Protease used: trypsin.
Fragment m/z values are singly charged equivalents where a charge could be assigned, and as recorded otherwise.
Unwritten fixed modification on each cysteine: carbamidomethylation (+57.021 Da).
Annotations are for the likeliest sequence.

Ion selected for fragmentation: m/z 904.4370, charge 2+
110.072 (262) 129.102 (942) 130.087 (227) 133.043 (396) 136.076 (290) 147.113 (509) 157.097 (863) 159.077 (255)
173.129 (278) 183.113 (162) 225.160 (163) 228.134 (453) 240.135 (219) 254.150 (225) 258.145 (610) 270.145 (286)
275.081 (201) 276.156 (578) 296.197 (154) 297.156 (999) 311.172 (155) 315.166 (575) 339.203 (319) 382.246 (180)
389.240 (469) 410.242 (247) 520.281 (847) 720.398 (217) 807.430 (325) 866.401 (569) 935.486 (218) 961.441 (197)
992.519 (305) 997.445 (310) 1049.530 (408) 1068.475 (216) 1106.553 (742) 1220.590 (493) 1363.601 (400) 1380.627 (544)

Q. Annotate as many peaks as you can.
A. 129.102 is a2 | 130.087 is y1-NH3 | 133.043 is imm. C(cam) | 147.113 is y1 | 157.097 is b2 | 159.077 is int AS | 228.134 is b3 | 258.145 is y2-H2O | 275.081 is int CN | 276.156 is y2 | 297.156 is b4-H2O | 315.166 is b4 | 389.240 is y3 | 410.242 is b5-H2O | 520.281 is y4 | 720.398 is y6 | 807.430 is y7 | 935.486 is y9 | 992.519 is y10 | 1049.530 is y11 | 1106.553 is y12 | 1220.590 is y13 | 1363.601 is y14-NH3 | 1380.627 is y14

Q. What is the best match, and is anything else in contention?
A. GVASICNGGGGASSIMIEK, probability 99%

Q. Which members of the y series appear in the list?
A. y1, y2, y3, y4, y6, y7, y9, y10, y11, y12, y13 and y14.

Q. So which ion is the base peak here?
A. The peak at m/z 297.156 comes from b4-H2O, that is, the first 4 residues (GVAS), charge 1+ after loss of water.

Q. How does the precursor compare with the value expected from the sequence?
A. Theoretical m/z = 904.4375, thus error = -0.5 ppm.

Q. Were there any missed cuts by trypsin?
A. None were missed.